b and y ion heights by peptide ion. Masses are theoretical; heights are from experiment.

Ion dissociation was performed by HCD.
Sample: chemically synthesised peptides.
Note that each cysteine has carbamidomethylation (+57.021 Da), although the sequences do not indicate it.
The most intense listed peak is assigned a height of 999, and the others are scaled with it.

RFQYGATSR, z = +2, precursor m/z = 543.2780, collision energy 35
175.119 999 y1
652.320 310 b5
654.321 249 y6
723.357 343 b6
782.379 366 y7
824.405 233 b7
911.437 182 b8
929.448 456 y8

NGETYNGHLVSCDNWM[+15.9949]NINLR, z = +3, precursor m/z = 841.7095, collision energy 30
172.072 671 b2
175.119 370 y1
288.203 217 y2
301.114 771 b3
402.162 153 b4
402.246 799 y3
481.747 179 y7^2
515.330 367 y4
629.373 986 y5
776.408 999 y6
873.349 69 b8
874.360 68 b15^2
922.930 158 y15^2
962.488 415 y7
979.952 60 y16^2
986.433 222 b9
1061.483 292 y17^2
1076.531 260 y8
1085.501 299 b10
1112.007 487 y18^2
1176.528 62 y19^2
1191.557 174 y9
1438.620 262 y11
1447.591 68 b13
1537.689 80 y12

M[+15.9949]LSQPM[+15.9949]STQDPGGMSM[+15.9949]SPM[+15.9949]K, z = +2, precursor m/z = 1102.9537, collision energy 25
261.127 265 b2
348.159 58 b3
391.201 200 y3
476.217 245 b4
478.233 67 y4
712.300 45 y6
720.305 53 b6
807.338 36 b7
865.349 999 y16^2
900.362 56 y8
929.378 118 y17^2
957.384 40 y9
972.894 173 y18^2
1036.444 102 b9
1054.437 883 y10
1151.471 404 b10
1169.464 159 y11
1297.522 62 y12
1398.570 65 y13
1485.602 67 y14
1729.690 448 y16